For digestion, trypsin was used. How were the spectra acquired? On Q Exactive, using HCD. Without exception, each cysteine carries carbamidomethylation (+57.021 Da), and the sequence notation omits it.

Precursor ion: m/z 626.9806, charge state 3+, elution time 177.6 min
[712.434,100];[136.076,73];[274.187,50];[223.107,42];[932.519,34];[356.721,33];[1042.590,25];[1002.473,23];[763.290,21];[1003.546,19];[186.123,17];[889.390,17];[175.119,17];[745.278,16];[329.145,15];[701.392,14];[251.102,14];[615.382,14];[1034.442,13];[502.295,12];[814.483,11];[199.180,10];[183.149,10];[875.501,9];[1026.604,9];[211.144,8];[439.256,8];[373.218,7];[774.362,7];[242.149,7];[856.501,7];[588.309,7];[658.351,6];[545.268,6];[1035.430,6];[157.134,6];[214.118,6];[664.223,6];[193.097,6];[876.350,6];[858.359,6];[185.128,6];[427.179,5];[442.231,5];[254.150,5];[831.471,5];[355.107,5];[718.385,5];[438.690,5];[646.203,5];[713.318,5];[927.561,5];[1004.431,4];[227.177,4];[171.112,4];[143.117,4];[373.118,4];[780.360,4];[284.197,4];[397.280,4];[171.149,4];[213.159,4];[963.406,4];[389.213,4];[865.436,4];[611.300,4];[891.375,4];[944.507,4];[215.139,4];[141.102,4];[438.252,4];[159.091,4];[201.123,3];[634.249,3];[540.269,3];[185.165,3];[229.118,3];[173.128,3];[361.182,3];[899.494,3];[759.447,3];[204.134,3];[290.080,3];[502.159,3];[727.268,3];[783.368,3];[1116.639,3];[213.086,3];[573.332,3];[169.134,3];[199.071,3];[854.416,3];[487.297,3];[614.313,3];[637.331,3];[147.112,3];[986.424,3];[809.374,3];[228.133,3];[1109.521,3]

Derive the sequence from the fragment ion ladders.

A precursor at m/z 626.9806 with charge 3+ means a neutral mass of 1877.920 Da.

Beginning at water plus a proton (19.018), read the y ions from the C-terminus:
y1 175.119: +156.101 = R
y2 274.187: +99.068 = V
y3 389.213: +115.026 = D
y4 502.295: +113.082 = L/I
y5 615.382: +113.087 = L/I
y6 712.434: +97.052 = P
y7 875.501: +163.067 = Y
y8 932.519: +57.018 = G
y9 1003.546: +71.027 = A
y10 1116.639: +113.093 = L/I
The whole peptide (MH+) lies 762.29 above the last y ion, matching a stretch that the mass alone does not identify

b ladder as read from the N-terminus, with a proton (1.007) as the base:
b? 664.223: +663.216 = a stretch that the mass alone does not identify
b? 763.290: +99.067 = V
b? 1004.431: +241.141 = perhaps L/I + Q (order unknown)

Reading, N- to C-terminus: <gap 663.216>VLAGYPLLDVR (unresolved stretches are given as masses). Leu and Ile weigh the same, so both are written L.

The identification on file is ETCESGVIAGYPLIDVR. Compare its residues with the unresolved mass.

- ETC(cam)ESG: calculated 663.217, observed 663.216
Calculated mass 1877.919 Da; observed 1877.920 Da.

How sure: confident
Peak annotations: y6 (712.434) | imm Y (136.076) | y2 (274.187) | y8 (932.519) | y6^2 (356.721) | b7 (763.290) | y9 (1003.546) | y1 (175.119) | b7-18 (745.278) | y5 (615.382) | y4 (502.295) | internal-LI-28 (199.180) | internal-PL-28 (183.149) | y7 (875.501) | internal-PL (211.144) | internal-PLID (439.256) | internal-IAG (242.149) | internal-IA-28 (157.134) | b6 (664.223) | b8-18 (858.359) | internal-IA (185.128) | b10 (1004.431) | internal-LI (227.177) | b3-18 (373.118) | internal-VIA (284.197) | internal-VI (213.159) | y3 (389.213) | y7^2 (438.252) | internal-ID-28 (201.123) | internal-VI-28 (185.165) | internal-ID (229.118) | internal-CE (290.080) | b4-18 (502.159) | y10 (1116.639) | b2-18 (213.086) | b10-18 (986.424)